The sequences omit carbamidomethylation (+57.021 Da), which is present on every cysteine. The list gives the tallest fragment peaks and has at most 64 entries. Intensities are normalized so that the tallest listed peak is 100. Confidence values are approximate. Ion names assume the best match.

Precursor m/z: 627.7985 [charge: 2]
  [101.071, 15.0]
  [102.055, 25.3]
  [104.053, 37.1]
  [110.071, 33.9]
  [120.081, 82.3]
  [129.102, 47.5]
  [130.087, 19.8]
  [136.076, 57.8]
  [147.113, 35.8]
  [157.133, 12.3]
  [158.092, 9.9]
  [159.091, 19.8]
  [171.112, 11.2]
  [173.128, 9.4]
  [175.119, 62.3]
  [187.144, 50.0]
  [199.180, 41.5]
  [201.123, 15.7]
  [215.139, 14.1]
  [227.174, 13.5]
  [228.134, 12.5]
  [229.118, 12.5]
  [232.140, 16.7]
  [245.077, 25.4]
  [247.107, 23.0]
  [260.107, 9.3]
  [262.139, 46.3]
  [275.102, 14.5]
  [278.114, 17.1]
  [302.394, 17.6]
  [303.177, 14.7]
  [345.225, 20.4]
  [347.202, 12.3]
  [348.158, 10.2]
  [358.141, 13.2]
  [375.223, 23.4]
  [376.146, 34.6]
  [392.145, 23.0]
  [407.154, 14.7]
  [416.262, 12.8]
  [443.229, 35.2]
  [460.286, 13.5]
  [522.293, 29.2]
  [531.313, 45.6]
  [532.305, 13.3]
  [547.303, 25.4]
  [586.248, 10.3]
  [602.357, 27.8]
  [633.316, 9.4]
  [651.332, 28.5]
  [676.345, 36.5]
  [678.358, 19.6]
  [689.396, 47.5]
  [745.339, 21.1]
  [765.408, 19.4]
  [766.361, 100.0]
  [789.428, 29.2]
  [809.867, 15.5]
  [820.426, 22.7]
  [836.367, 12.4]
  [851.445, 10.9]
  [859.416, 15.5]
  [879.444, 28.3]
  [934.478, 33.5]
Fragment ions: [(101.071, "Imm-Q"), (102.055, "Imm-E"), (120.081, "Imm-F"), (129.102, "y1-H2O"), (130.087, "y1-NH3"), (136.076, "Imm-Y"), (147.113, "y1"), (247.107, "a2"), (262.139, "y2"), (275.102, "b2"), (348.158, "a3"), (358.141, "b3-H2O"), (375.223, "y3"), (376.146, "b3"), (392.145, "internal-DEF"), (522.293, "y4"), (586.248, "b5-H2O"), (651.332, "y5"), (766.361, "y6"), (879.444, "y7")]
Putative peptide: (-17.03)-QYTLDEFLDK [99%]
Modifications: cyclisation to pyroglutamate on the N-terminus
Formula: C58H83N11O20
Calculated monoisotopic mass: 1253.5816 Da
Bonds covered: 8 of 9
Protein: Citron Rho-interacting kinase (Cit, P49025)
Protein's organism: Mus musculus
Apparently also in the isolation window: YNEVMQALNMSAALTAR, 3+, precursor 628.31. Ions: y1 175.119, b2 278.114, y3 347.202, b3 407.154, y4 460.286, y6 602.357, y7 689.396, y8 820.426, b7 836.367, y9 934.478

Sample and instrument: Species in the dataset: Mus musculus and Rattus norvegicus. The sample: material: brain membrane fraction; treatment: none (input membranes); method: Q Exactive HF-X, HCD top25. The enzyme used for digestion was trypsin. Fragmentation method: HCD.